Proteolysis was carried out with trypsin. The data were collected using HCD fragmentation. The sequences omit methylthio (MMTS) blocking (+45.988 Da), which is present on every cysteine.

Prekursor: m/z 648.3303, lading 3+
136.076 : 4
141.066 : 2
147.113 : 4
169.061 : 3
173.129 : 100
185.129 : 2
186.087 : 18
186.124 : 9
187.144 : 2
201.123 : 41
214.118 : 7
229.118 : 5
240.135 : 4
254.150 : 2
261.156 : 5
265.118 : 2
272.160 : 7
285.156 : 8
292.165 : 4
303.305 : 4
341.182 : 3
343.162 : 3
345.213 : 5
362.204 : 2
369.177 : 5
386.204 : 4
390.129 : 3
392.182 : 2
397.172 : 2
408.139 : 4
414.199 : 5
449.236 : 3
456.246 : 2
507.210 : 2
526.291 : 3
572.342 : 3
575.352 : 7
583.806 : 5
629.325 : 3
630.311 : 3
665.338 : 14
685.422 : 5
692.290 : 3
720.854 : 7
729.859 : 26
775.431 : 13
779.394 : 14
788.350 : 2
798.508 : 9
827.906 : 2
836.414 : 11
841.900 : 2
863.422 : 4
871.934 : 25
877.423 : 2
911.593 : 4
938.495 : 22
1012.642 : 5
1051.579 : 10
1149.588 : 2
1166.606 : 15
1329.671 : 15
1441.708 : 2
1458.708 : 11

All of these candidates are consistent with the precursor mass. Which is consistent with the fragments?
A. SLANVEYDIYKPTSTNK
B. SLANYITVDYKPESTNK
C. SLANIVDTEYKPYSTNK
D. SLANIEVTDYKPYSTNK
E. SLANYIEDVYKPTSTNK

Answer: A
Compare the matched b and y ions: 20 for A, 10 for B, 10 for C, 10 for D and 12 for E.

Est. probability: 99%
Fragment matches:
147.113 → y1
261.156 → y2
362.204 → y3
449.236 → y4
775.431 → y7
938.495 → y8
1051.579 → y9
526.291 → y9++
1166.606 → y10
583.806 → y10++
1329.671 → y11
665.338 → y11++
1458.708 → y12
729.859 → y12++
779.394 → y13++
836.414 → y14++
871.934 → y15++
201.123 → b2
272.160 → b3
386.204 → b4
629.325 → y6-H2O
630.311 → y6-NH3
1149.588 → y10-NH3
720.854 → y12-H2O++
827.906 → y14-NH3++
863.422 → y15-NH3++
254.150 → b3-H2O
369.177 → b4-NH3
173.129 → a2
185.129 → internal LA
186.087 → internal AN
186.124 → internal NV-CO
214.118 → internal NV
229.118 → internal VE
285.156 → internal ANV
292.165 → internal YK
343.162 → internal NVE
390.129 → internal EYD-H2O
392.182 → internal VEY
408.139 → internal EYD
414.199 → internal ANVE
507.210 → internal VEYD
136.076 → immonium Y